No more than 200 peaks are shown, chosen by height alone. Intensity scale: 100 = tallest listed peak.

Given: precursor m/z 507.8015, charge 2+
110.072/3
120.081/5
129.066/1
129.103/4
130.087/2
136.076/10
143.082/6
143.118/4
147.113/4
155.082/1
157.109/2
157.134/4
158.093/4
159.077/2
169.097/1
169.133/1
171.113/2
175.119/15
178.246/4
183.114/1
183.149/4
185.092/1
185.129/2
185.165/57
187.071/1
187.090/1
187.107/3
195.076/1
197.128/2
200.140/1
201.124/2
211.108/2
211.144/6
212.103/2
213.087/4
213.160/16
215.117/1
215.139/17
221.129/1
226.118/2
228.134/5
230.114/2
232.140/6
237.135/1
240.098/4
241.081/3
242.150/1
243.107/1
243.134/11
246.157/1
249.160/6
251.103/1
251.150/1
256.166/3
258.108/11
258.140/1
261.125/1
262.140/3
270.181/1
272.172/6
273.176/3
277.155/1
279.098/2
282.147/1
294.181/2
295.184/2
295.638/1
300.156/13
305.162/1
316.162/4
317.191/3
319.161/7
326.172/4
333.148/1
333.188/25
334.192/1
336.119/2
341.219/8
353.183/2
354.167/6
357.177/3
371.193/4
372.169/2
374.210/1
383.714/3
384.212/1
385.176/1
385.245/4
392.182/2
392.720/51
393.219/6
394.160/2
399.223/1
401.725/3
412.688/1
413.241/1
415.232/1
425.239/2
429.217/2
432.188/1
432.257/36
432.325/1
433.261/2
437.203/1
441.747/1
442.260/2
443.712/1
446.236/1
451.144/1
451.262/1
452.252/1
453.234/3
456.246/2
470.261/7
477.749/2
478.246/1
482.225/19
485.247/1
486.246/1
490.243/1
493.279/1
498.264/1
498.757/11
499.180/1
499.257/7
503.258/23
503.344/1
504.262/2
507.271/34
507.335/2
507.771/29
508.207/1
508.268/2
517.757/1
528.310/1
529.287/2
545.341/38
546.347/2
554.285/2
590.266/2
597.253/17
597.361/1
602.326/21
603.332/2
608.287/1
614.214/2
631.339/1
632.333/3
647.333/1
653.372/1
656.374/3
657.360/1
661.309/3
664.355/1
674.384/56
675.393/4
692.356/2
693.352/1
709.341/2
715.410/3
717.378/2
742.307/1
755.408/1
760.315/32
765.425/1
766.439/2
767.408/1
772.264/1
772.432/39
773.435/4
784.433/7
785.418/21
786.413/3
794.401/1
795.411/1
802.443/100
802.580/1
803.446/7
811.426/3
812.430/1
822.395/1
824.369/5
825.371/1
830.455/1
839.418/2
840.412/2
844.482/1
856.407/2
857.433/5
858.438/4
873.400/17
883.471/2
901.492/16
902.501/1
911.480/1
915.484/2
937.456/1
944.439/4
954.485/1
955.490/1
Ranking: {"LVQEIVTGR": 0.99}
Matched intensity: 49%
Backbone bonds with an ion: 8 of 8
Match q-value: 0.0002
Fragment matches:
y7 802.443
a2 185.165
y6 674.384
y7-H2O 2+ 392.720
y5 545.341
y4 432.257
y3 333.188
y7-NH3 785.418
EI-CO internal 215.139
b2 213.160
y1 175.119
EI internal 243.134
QE internal 258.108
b3 341.219
y7-H2O 784.433
y7 isotope 803.446
b4 470.261
y2 232.140
y7-H2O 2+ isotope 393.219
VQ internal 228.134
QE-H2O internal 240.098
QEI internal 371.193
y3-NH3 316.162
y6 isotope 675.393
y1-NH3 158.093
y6-H2O 656.374
VQE internal 357.177
b4-NH3 453.234
y7 2+ 401.725
QE-CO internal 230.114
y5 isotope 546.347
QEI-H2O internal 353.183
y1-H2O 157.109
y4 isotope 433.261
TG internal 159.077
b7-NH3 766.439
VT internal 201.124
y8 2+ 451.262
y4-NH3 415.232
b4-H2O 452.252
y2-NH3 215.117
y3 isotope 334.192
y6-NH3 657.360
y5-NH3 528.310
VQ-CO internal 200.140
VT-H2O internal 183.114

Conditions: The sample analysed here came from Moorella thermoacetica ATCC 39073. Conditions of this sample: strain: ATCC 39073. Digested with trypsin. The peptide ions were fragmented by HCD; the mass spectrometer was Orbitrap Fusion Lumos.